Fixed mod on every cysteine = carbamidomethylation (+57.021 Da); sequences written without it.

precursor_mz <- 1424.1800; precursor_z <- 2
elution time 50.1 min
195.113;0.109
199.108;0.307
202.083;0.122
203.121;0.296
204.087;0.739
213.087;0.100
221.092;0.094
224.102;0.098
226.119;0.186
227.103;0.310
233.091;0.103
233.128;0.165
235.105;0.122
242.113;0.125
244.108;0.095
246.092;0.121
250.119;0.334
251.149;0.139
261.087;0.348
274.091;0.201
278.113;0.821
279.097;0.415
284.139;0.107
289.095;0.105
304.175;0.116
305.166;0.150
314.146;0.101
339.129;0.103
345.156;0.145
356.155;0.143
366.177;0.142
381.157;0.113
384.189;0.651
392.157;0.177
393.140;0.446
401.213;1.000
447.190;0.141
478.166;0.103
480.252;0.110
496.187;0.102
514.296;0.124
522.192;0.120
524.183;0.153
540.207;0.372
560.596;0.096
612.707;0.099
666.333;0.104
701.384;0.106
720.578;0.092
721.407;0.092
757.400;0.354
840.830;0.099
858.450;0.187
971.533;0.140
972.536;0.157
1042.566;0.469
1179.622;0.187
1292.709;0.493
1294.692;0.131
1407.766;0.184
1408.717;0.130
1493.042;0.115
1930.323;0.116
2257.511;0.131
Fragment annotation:
401.213 y3
514.296 y4
757.400 y6
858.450 y7
971.533 y8
1042.566 y9
1179.622 y10
1292.709 y11
345.156 b4
384.189 y3-NH3
203.121 a2
224.102 internal PGS-H2O
242.113 internal PGS
246.092 internal MGG
278.113 internal GGY
356.155 internal PGSN
366.177 internal DLH
393.140 internal GGYD
972.536 y8 iso1
Leading candidate: VMGGYDFPGSNSNIDLHALTGWIPER picked at isotope +1, probability 70%; alternatively VMGGYDFPGSNSN[Deamidated]IDLHALTGWIPER, probability 10%; alternatively VMGGYDFPGSN[Deamidated]SNIDLHALTGWIPER, probability 10%
From protein: Calpain-7 (CAPN7, Q9Y6W3)
Location: 382-407
Taxon: Homo sapiens
Precursor neutral mass: 2846.345 Da (M+1 peak)

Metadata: The sample is from Homo sapiens. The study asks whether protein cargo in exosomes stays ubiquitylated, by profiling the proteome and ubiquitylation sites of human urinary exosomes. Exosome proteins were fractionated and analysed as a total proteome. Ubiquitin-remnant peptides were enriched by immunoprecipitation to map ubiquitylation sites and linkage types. Conditions of this sample: material: urinary exosomes. Digestion protease: trypsin. Peptides were fragmented with HCD.